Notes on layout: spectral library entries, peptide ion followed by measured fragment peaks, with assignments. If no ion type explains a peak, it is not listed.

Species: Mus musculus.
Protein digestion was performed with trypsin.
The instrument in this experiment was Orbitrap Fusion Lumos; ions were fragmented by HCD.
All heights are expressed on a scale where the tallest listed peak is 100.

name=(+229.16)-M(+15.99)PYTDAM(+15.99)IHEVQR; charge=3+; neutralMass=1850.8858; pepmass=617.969
 Product m/z    INTENSITY   assignment
======================================
     136.076            6   immonium Y
     175.119           26           y1
     217.082            5       int TD
     223.155            3    int IH-CO
     228.134            3       int VQ
     230.170           30   intact tag
     239.114            4    int HE-CO
     249.098            4   int HE-H2O
     251.150            4       int IH
     267.109           11       int HE
     286.151            6       y2-NH3
     303.178            8           y2
     334.677           42         y5++
     348.167            4  int HEV-H2O
     366.177            5      int HEV
     377.206           32           b1
     380.192            4      int IHE
     391.220            7         y6++
     402.246           27           y3
     432.738            4   y7-CH4SO++
     464.738            3         y7++
     468.257           10   y8-CH4SO++
     477.198            6     int PYTD
     494.236            3     int HEVQ
     500.256            3         y8++
     513.278            6       y4-H2O
     531.289           67           y4
     573.324           19     b3-CH4SO
     596.636            3   p-CH4SO+++
     637.322           11           b3
     651.321            8       y5-NH3
     668.347          100           y5
     674.371            9     b4-CH4SO
     738.367            5           b4
     781.431           42           y6
     789.398           75     b5-CH4SO
     853.396           31           b5
     860.435           39     b6-CH4SO
     864.468           22     y7-CH4SO
     924.432           21           b6
     928.467            3           y7
     935.505           14     y8-CH4SO
    1007.469           20     b7-CH4SO
    1050.532           14     y9-CH4SO
    1071.467            6           b7
    1120.553            8     b8-CH4SO
    1151.579           12    y10-CH4SO
    1314.638            4    y11-CH4SO
    1411.697            5    y12-CH4SO
Posterior probability: 99%

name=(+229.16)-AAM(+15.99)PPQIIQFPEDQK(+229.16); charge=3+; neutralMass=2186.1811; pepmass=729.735
 Product m/z    INTENSITY   assignment
======================================
     120.081            8   immonium F
     195.113            2       int PP
     199.108            5    int PE-CO
     199.180            3    int II-CO
     226.118            5       int PQ
     227.103            5       int PE
     227.175            1       int II
     230.170           21   intact tag
     242.150            4       int QI
     248.139            2    int QF-CO
     273.213            3           a1
     276.135            2       int QF
     301.207            4           b1
     323.172           23      int PPQ
     342.130            3      int PED
     355.235            2      int QII
     372.245           16           b2
     376.276           21           y1
     414.227            2     y5-H2O++
     423.232           14         y5++
     436.256            6     int PPQI
     455.282           19     b3-CH4SO
     470.188            1     int PEDQ
     486.324            2       y2-H2O
     487.308            9       y2-NH3
     496.766            2         y6++
     504.335           32           y2
     519.280          100           b3
     549.339            2    int PPQII
     602.335            1       y3-NH3
     616.333            5           b4
     619.361           21           y3
     677.399            4   int PPQIIQ
     748.404           16           y4
     777.445           12     b6-CH4SO
     813.449            6           a6
     827.447            3       y5-H2O
     841.444           41           b6
     845.456           83           y5
     890.529            9     b7-CH4SO
     926.533            6           a7
     954.527           21           b7
     992.525           25           y6
    1003.613            6     b8-CH4SO
    1067.612            6           b8
    1102.571            2       y7-H2O
    1103.556            7       y7-NH3
    1120.583            7           y7
    1131.671            2     b9-CH4SO
    1195.670            2           b9
    1233.667            4           y8
Posterior probability: 99%

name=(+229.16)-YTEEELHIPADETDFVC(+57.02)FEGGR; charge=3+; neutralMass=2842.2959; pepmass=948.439
 Product m/z    INTENSITY   assignment
======================================
     120.080            2   immonium F
     136.075            2   immonium Y
     141.102            3    int PA-CO
     158.092            1       y1-NH3
     169.097            2       int PA
     175.118            3           y1
     223.155            4    int LH-CO
     230.170            6   intact tag
     245.076            1       int DE
     251.150            2       int LH
     284.123            5      int PAD
     289.161            6           y3
     365.239            1           a1
     393.233            3           b1
     413.166            3     int PADE
     418.204            2           y4
     494.281            2           b2
     565.273            3           y5
     566.279           12         b7++
     595.329            1           a3
     623.323            7           b3
     629.242            4   int PADETD
     708.276            2       y6-NH3
     724.372            3           a4
     725.303            7           y6
     734.356            1       b4-H2O
     752.366           18           b4
     824.372            5           y7
     853.413           13           a5
     863.397            2       b5-H2O
     881.408           91           b5
     966.497           12           a6
     971.439           26           y8
     976.482            2       b6-H2O
     994.492          100           b6
    1086.465            7           y9
    1103.556            6           a7
    1131.551           11           b7
    1187.514           10          y10
    1244.634            2           b8
    1298.548            2      y11-H2O
    1316.557           14          y11
    1414.566            1      y12-NH3
    1431.583            7          y12
    1502.620            8          y13
    1581.661            4      y14-H2O
    1599.673           73          y14
    1712.760            2          y15
Posterior probability: 99%

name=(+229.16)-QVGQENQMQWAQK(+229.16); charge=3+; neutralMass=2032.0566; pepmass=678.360
 Product m/z    INTENSITY   assignment
======================================
     159.092           36   immonium W
     186.087            6       int GQ
     226.082           20   int EN-H2O
     230.170           40   intact tag
     243.109            8       int NQ
     244.093            5       int EN
     258.108            3       int QE
     258.124            3       int WA
     260.106            8       int QM
     330.234            6           a1
     358.229           48           b1
     372.715            4     y4-NH3++
     376.276           67           y1
     429.302            7           a2
     457.297           64           b2
     486.324            8           a3
     487.308           20       y2-NH3
     504.334           79           y2
     514.319           44           b3
     558.344            5       y3-NH3
     575.372          100           y3
     614.383           12           a4
     642.377           62           b4
     743.426           11           a5
     754.395            6       b5-NH3
     761.451           56           y4
     771.420           54           b5
     857.469            3           a6
     868.440            3       b6-NH3
     872.485           19       y5-NH3
     885.463           44           b6
     889.509           20           y5
     985.525            9           a7
     996.499            6       b7-NH3
     997.500            7  b7-NH3 iso1
    1013.521           37           b7
    1014.524           38      b7 iso1
    1020.550            8           y6
    1116.569            4           a8
    1117.573            5      a8 iso1
    1144.562           14           b8
    1145.564           16      b8 iso1
    1245.626            5       y8-NH3
    1255.596            3       b9-NH3
    1272.621           12           b9
    1273.623           18      b9 iso1
Posterior probability: 99%

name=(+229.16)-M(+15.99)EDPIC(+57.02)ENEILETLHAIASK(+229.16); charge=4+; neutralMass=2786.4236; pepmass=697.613
 Product m/z    INTENSITY   assignment
======================================
     133.043           18 immonium C(cam)
     187.144            3    int TL-CO
     199.180            3    int IL-CO
     209.103            9       int HA
     213.087            2       int DP
     215.139            4       int TL
     216.098            3    int EN-CO
     226.082            9   int EN-H2O
     227.175            3       int IL
     230.170           16   intact tag
     243.134            6       int EI
     244.093           11       int EN
     251.150            3       int LH
     262.086            6 int C(+57.02)E-CO
     290.081           12 int C(+57.02)E
     322.187            6      int LHA
     326.171            6      int DPI
     344.182            5      int LET
     352.198            3      int TLH
     355.125            4  int ENE-H2O
     357.177            5      int NEI
     373.136            5      int ENE
     376.276           24           y1
     377.206            7           b1
     404.124           10 int C(+57.02)EN
     423.235            3     int TLHA
     428.267           14         y6++
     442.250            5     b2-CH4SO
     463.308           35           y2
     481.241            3     int ETLH
     506.249           11           b2
     533.167           11 int C(+57.02)ENE
     534.345           62           y3
     557.277           52     b3-CH4SO
     599.853            3         y9++
     603.266            3       b3-H2O
     621.276          100           b3
     647.429           57           y4
     654.330           14     b4-CH4SO
     656.396           13        y10++
     712.939            7        y11++
     713.440            8   y11++ iso1
     718.328           41           b4
     718.466           68           y5
     767.414           24     b5-CH4SO
     777.459            4        y12++
     803.418           16           a5
     825.969            3    y13-NH3++
     831.413           56           b5
     855.525           47           y6
     927.445            5     b6-CH4SO
     968.609           10           y7
     970.504            3    y15-NH3++
     979.017            3        y15++
     991.443            9           b6
    1056.487            4     b7-CH4SO
    1069.657           12           y8
    1120.487            5           b7
    1198.700            8           y9
    1311.783            8          y10
    1363.571            3           b9
Posterior probability: 99%

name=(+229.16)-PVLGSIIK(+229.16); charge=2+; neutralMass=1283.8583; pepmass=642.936
 Product m/z    INTENSITY   assignment
======================================
     230.170          100   intact tag
     327.223            2           b1
     376.276           35           y1
     398.297           17           a2
     426.292           26           b2
     489.360           19           y2
     511.380            3           a3
     539.376           14           b3
     584.433            2       y3-H2O
     596.397            7           b4
     602.444            5           y3
     655.434            4           a5
     665.418            3       b5-H2O
     683.429           13           b5
     689.477            7           y4
     746.498           21           y5
     768.517            2           a6
     778.503            3       b6-H2O
     796.514            7           b6
     859.582           11           y6
     909.598            6           b7
     958.651            3           y7
Posterior probability: 90%